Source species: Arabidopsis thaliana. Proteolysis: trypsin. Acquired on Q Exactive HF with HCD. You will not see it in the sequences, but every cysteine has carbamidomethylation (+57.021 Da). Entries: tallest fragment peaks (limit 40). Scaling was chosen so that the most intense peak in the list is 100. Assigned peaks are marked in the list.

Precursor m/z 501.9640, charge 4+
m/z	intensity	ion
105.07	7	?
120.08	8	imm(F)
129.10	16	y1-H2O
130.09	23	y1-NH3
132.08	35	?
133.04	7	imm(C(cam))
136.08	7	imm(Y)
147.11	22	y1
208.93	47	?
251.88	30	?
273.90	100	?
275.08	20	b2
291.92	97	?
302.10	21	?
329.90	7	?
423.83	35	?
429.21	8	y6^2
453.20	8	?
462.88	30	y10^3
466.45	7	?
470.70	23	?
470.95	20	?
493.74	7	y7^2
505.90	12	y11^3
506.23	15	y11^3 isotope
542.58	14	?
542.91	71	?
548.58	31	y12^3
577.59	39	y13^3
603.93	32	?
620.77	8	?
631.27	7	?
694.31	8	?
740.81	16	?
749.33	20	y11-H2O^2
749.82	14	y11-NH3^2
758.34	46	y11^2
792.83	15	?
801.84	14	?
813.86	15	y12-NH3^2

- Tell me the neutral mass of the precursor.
  M = (m/z − 1.00728) × 4 = 2003.827 Da.

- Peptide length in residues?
  15 residues long.

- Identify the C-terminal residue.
  K, that is, lysine.

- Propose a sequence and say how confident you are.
  NCSQEERDEFERYDK
Confidence: 99%

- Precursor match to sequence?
  m/z calculated: 501.9643. Resulting error: -0.5 ppm.